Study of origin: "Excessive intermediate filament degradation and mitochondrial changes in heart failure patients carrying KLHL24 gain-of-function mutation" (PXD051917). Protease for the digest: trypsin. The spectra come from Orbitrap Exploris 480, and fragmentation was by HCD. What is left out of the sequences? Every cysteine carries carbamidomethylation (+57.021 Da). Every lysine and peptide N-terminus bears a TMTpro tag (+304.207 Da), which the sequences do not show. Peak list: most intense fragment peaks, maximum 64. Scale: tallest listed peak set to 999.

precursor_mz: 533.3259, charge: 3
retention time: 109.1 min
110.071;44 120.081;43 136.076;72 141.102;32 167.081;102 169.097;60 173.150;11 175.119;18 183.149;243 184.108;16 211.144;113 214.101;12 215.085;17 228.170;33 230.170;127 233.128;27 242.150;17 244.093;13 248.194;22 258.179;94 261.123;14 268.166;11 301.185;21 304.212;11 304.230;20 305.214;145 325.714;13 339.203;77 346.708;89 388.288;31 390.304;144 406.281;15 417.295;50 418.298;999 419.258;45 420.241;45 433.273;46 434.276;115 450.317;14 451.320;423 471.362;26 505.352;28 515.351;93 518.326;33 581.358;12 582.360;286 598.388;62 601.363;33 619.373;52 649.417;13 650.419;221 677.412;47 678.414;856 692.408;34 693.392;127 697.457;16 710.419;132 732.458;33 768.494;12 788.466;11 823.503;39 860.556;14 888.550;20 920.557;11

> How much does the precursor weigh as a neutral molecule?
1596.956 Da, i.e. (m/z − 1.00728) × 3.

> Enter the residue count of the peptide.
Peptide length = 8 residues.

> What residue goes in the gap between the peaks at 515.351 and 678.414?
The step is 163.063; tyrosine (Y) has residue mass 163.063 and matches it.

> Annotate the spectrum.
imm. Y 136.076, PL-CO internal 183.149, PL internal 211.144, PY-CO internal 233.128, LQ internal 242.150, PY internal 261.123, intact tag 305.214, PLQ internal 339.203, a1 390.304, b1 418.298, y1 451.320, b2 515.351, y2 582.360, a3 650.419, b3 678.414, y3-H2O 692.408, y3-NH3 693.392, y3 710.419, y4 823.503, a5 860.556, b5 888.550, y5 920.557

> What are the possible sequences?
1. LPYPLQMK (confident)

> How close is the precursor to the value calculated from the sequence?
A theoretical m/z of 533.3259 puts the error at 0.0 ppm.

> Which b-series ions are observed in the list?
b1, b2, b3 and b5.